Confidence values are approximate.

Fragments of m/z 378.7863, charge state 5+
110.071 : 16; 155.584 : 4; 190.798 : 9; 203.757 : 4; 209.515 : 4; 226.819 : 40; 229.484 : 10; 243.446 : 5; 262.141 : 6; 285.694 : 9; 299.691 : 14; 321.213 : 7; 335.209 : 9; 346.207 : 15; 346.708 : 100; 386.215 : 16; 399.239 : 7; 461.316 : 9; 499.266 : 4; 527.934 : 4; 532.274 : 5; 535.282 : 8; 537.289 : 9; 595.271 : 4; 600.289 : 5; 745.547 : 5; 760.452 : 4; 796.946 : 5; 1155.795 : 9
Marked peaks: 461.316: b1 +[+304.2071]-R, 299.691: b2 2+ +H, 335.209: b3 2+ +A, 399.239: b4 2+ +Q, 386.215: y3-CH4SO, 110.071: H immonium
Proposed peptide: [+304.2071]-RHAQEEM[+15.9949]THM[+15.9949]QR (0.90)
Modifications: a TMTpro tag on the N-terminus, oxidation on M7 and oxidation on M10
Theoretical neutral mass: 1888.8957 Da
Matched intensity: 21%
Bond coverage: 4 of 11
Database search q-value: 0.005
Residues whose order the peaks leave open: E5-R12

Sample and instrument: The protease here was trypsin. Data acquired on Orbitrap Fusion Lumos.